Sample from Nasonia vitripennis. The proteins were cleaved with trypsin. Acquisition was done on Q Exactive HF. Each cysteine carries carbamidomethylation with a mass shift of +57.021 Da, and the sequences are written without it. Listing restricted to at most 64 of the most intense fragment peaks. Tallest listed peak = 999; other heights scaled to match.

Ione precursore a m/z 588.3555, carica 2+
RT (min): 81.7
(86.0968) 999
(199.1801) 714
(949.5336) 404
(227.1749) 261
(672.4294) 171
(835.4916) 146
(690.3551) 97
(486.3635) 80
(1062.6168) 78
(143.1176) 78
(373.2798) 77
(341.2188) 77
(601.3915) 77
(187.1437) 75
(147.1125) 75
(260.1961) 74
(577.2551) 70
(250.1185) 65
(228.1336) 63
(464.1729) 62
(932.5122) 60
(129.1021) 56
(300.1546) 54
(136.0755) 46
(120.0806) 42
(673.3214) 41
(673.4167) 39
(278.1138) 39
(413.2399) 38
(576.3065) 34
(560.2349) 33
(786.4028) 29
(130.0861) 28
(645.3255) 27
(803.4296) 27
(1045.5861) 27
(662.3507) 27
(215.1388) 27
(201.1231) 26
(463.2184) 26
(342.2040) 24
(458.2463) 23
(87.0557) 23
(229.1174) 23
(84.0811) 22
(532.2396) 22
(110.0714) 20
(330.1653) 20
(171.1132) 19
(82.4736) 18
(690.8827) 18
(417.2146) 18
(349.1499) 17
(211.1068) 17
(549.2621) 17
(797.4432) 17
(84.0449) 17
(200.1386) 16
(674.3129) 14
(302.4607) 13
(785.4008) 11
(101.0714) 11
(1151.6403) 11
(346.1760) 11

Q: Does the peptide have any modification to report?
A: No, nothing to report.

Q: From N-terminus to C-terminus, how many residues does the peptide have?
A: It has 10 residues.

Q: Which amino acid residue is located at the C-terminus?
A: That is lysine (K).

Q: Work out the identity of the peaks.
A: 147.1125 y1 +K | 260.1961 y2 +L | 373.2798 y3 +L | 486.3635 y4 +L | 601.3915 y5 +D | 672.4294 y6 +A | 835.4916 y7 +Y | 949.5336 y8 +N | 1062.6168 y9 +L | 227.1749 b2 +IL | 341.2188 b3 +N | 803.4296 b7 | 129.1021 y1-H2O | 130.0861 y1-NH3 | 932.5122 y8-NH3 | 1045.5861 y9-NH3 | 673.3214 b6-NH3 | 786.4028 b7-NH3 | 199.1801 a2 | 200.1386 int. LN-CO | 201.1231 int. DL-CO | 228.1336 int. LN | 229.1174 int. DL | 250.1185 int. NY-CO | 278.1138 int. NY | 300.1546 int. ADL | 342.2040 int. DLL | 349.1499 int. NYA | 413.2399 int. ADLL | 463.2184 int. YADL | 84.0811 Imm-K-NH3 | 86.0968 Imm-L/I | 87.0557 Imm-N | 136.0755 Imm-Y

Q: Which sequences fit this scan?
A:
  ILNYADLLLK - 0.99

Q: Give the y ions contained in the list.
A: y1, y2, y3, y4, y5, y6, y7, y8 and y9.

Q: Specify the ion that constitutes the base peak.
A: m/z 86.0968, ion Imm-L/I, the immonium ion of leucine or isoleucine.

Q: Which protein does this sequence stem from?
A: Leucine-rich PPR motif-containing protein, mitochondrial (A0A7M7LV84), residues 754 to 763.

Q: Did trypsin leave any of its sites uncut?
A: No site was missed.